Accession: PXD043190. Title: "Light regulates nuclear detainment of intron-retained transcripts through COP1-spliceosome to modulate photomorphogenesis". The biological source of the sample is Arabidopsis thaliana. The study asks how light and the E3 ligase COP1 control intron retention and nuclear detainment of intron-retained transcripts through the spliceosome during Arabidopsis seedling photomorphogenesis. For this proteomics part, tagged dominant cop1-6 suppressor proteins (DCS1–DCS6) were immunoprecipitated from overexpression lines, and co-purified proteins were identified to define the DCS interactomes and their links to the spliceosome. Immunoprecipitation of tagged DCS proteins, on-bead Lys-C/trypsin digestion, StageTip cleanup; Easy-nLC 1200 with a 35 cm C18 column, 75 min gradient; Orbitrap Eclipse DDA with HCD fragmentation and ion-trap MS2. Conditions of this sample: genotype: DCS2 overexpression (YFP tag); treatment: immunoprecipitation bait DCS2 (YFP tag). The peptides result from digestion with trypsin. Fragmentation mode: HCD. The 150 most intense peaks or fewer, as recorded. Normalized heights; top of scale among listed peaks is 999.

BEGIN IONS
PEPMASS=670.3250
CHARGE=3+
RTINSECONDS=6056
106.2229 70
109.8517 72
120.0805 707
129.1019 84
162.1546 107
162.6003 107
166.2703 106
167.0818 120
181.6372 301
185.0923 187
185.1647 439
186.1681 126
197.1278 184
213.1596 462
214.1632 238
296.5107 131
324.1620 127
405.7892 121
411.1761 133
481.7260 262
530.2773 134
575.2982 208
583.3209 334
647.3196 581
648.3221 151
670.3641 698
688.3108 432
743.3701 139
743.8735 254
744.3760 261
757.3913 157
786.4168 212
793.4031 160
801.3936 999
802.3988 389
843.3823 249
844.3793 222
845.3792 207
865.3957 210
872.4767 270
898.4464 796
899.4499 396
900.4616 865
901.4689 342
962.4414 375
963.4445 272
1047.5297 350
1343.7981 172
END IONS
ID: DRMDAVLVFPSMPEVM(+15.99)R
Reliability: fairly confident
Modifications: oxidation on M16
Theoretical neutral mass: 2007.9580 Da
Bond coverage: 6 of 16
Order not fixed by the main ion series: D1-V6, S11-M12, P13-R17
Labelled peaks: y5 (647.3196), y5(2+) (324.1620), y7 (865.3957), y8 (962.4414), y8(2+) (481.7260), b6 (688.3108), b7 (801.3936), b8 (900.4616), b9 (1047.5297), y5-CH4SO (583.3209), y8-CH4SO (898.4464), PS-H2O internal (167.0818), PS internal (185.0923), VL-CO internal (185.1647), VL internal (213.1596), imm(F) (120.0805), VL-CO internal iso1 (186.1681), y5 iso1 (648.3221), b7 iso1 (802.3988), y8-CH4SO iso1 (899.4499), b8 iso1 (901.4689), y8 iso1 (963.4445)